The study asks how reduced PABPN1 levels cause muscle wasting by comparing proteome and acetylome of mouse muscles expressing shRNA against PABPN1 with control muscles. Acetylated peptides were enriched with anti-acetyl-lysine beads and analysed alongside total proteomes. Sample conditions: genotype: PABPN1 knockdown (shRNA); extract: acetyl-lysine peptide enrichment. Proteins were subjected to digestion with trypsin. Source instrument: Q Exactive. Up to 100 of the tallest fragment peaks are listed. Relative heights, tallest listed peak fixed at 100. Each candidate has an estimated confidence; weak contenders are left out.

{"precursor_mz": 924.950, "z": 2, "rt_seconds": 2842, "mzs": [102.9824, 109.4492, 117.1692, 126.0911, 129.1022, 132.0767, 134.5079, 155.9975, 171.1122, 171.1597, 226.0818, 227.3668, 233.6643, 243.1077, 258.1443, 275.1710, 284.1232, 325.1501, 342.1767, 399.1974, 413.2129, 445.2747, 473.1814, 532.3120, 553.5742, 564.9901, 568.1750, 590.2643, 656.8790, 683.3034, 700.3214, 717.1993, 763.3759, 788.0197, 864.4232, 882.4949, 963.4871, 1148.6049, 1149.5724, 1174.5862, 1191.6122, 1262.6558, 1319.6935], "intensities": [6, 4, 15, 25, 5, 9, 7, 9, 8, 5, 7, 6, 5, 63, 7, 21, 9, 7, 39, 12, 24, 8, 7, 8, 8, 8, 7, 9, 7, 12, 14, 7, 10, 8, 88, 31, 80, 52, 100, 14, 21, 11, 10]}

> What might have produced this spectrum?
DSVNNK(+42.01)WVTC(+57.02)ASAVQK (99%)

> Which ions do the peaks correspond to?
275.1710 y2 | 445.2747 y4 | 532.3120 y5 | 763.3759 y7 | 864.4232 y8 | 963.4871 y9 | 1149.5724 y10 | 1319.6935 y11 | 700.3214 b6 | 129.1022 y1-H2O | 258.1443 y2-NH3 | 284.1232 b3-H2O | 683.3034 b6-NH3 | 171.1122 internal AV | 399.1974 internal NNK(+42.01) | 126.0911 imm(K(ac)-NH3)

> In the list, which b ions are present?
b6.

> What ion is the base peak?
Ion: y10. m/z: 1149.5724. Corresponds to the last 10 residues (WVTCASAVQK), charge 1+.